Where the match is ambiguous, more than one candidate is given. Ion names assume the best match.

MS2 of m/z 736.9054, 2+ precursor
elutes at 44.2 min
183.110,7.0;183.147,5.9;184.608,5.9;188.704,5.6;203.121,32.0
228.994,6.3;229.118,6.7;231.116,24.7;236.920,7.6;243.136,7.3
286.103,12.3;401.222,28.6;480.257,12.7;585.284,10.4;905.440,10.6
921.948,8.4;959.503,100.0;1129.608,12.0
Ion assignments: a2 = 203.121, EV internal = 229.118, b2 = 231.116, b4 = 401.222, y9^2 = 480.257, PSGITE internal = 585.284, y9 = 959.503, y11 = 1129.608
Best match: MVIGIPSGITEVEK
Estimated probability: 90%
Other possibilities: n/a
Modifications: none; Molecular formula: C65H113N15O21S; Calculated mass: 1471.7956 Da; Mass error: +0.4 ppm; Backbone bonds with an ion: 4 of 13; Protein match: Cell shape-determining protein MreB (mreB-1, Q8KEY5); Species: Chlorobaculum tepidum; Stretches of unproven order: M1-V2, P6-K14

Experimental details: The analysed material came from Chlorobaculum tepidum TLS. Sample conditions: material: extracellular sulfur globules; time: 20 hours post incubation. Proteins were proteolysed with trypsin. Fragmentation was done with HCD.